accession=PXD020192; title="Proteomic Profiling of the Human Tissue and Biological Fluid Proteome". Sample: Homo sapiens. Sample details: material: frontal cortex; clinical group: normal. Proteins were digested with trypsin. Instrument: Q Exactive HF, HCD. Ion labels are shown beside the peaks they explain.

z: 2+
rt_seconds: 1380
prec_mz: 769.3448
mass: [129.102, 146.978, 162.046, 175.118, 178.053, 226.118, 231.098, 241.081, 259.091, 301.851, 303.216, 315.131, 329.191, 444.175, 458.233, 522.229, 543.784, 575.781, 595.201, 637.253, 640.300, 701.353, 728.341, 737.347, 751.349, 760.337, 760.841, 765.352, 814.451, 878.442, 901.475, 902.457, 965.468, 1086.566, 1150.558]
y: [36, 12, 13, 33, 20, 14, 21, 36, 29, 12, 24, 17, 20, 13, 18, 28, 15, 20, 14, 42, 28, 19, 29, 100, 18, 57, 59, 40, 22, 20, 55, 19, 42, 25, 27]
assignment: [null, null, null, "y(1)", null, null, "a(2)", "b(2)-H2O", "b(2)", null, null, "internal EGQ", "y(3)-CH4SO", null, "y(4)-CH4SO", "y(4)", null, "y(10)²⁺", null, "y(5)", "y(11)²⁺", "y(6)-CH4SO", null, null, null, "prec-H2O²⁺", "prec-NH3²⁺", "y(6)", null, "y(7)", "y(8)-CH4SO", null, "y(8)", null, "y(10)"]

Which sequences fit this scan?
  EEEGQSLKDEM[+15.9949]AR 99%